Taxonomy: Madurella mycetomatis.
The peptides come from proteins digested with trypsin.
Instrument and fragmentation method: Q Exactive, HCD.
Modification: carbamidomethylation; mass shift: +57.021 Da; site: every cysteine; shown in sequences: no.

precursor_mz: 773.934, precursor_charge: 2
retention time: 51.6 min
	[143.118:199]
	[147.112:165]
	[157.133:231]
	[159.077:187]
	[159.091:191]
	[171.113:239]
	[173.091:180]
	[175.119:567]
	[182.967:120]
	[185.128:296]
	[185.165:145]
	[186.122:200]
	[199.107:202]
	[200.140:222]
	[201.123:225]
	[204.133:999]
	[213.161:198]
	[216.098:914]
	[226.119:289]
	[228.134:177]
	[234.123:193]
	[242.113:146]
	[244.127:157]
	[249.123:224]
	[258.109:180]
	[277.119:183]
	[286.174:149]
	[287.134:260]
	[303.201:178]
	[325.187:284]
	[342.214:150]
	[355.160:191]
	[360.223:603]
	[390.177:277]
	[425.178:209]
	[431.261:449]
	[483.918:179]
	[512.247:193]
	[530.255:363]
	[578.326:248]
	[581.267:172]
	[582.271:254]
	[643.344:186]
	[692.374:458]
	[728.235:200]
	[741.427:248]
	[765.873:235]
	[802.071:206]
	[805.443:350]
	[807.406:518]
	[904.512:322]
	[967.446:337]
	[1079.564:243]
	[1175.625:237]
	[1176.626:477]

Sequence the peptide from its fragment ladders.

Precursor m/z = 773.934, charge = 2+, neutral mass = 1545.853 Da.

Take water plus a proton (19.018) as the start and read the y series from the C-terminus:
y1 147.112: +128.094 = K
y2 204.133: +57.021 = G
y3 303.201: +99.068 = V
y4 360.223: +57.022 = G
y5 431.261: +71.038 = A
y6 578.326: +147.065 = F
y7 692.374: +114.048 = N
y8 805.443: +113.069 = L/I
y9 904.512: +99.069 = V
From the final y ion to the whole peptide (MH+): 642.35 = a gap (residues unknown)

In the b series, reading runs from the N-terminus and begins at a proton (1.007):
b2 216.098: +215.091 = tentatively N + T, or Q + S, order unknown
b3 287.134: +71.036 = A
b5 530.255: +243.121 = tentatively D + K, or R + S, order unknown
b6 643.344: +113.089 = L/I

These singly charged ions give only part of the sequence: [gap 215.091]A[gap 243.121]LVLNFAGVGK. I and L are not distinguished.

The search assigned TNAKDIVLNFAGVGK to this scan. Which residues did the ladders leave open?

The gap of 215.091 is TN, calculated 215.091.
The gap of 243.121 is KD, calculated 243.122.
Total: 1545.851 Da calculated, 1545.853 Da from the precursor.

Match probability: 0.99
Peak assignments: 147.11 -> y1; 204.13 -> y2; 303.20 -> y3; 360.22 -> y4; 431.26 -> y5; 578.33 -> y6; 692.37 -> y7; 805.44 -> y8; 904.51 -> y9; 216.10 -> b2; 287.13 -> b3; 530.26 -> b5; 643.34 -> b6; 186.12 -> y2-H2O; 286.17 -> y3-NH3; 342.21 -> y4-H2O; 512.25 -> b5-H2O; 228.13 -> internal-AGV; 390.18 -> internal-NFAG